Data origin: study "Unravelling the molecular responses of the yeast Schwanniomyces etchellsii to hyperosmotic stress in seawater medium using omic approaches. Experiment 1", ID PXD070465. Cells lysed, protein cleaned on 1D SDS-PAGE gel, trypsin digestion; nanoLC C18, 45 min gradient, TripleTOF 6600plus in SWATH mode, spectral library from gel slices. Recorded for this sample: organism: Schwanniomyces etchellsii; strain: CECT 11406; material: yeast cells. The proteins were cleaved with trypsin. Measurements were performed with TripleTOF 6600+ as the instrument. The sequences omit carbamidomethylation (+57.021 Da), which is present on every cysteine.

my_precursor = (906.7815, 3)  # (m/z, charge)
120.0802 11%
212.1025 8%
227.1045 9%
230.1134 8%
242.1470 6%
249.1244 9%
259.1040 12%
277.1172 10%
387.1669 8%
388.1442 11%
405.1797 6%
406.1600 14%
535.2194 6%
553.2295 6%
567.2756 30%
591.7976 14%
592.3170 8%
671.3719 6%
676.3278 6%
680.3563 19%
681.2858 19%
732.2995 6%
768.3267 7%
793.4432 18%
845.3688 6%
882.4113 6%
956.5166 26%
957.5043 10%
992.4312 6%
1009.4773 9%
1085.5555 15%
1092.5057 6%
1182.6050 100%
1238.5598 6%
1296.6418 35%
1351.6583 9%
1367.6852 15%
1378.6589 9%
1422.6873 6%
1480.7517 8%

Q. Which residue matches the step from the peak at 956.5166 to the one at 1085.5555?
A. gap=129.0389; residue=glutamate (E); residue mass=129.0426

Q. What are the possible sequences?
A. EFEFQSLQTQLANPEYLISDFAK
Match probability: 99%

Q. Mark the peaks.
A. 120.0802 = Imm-F, 212.1025 = int. NP, 227.1045 = int. PE, 230.1134 = int. QT, 242.1470 = int. LQ, 249.1244 = a2, 259.1040 = b2-H2O, 277.1172 = b2, 388.1442 = b3-H2O, 406.1600 = b3, 535.2194 = b4-H2O, 553.2295 = b4, 567.2756 = y5, 591.7976 = y10++, 680.3563 = y6, 681.2858 = b5, 768.3267 = b6, 793.4432 = y7, 956.5166 = y8, 992.4312 = b8-NH3, 1009.4773 = b8, 1085.5555 = y9, 1092.5057 = b9-H2O, 1182.6050 = y10, 1238.5598 = b10, 1296.6418 = y11, 1351.6583 = b11, 1367.6852 = y12, 1422.6873 = b12, 1480.7517 = y13

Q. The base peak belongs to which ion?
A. Ion: y10. m/z: 1182.6050. Corresponds to the last 10 residues (PEYLISDFAK), charge 1+.

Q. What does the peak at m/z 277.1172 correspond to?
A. The m/z 277.1172 peak is b2, meaning the first 2 residues (EF), charge 1+.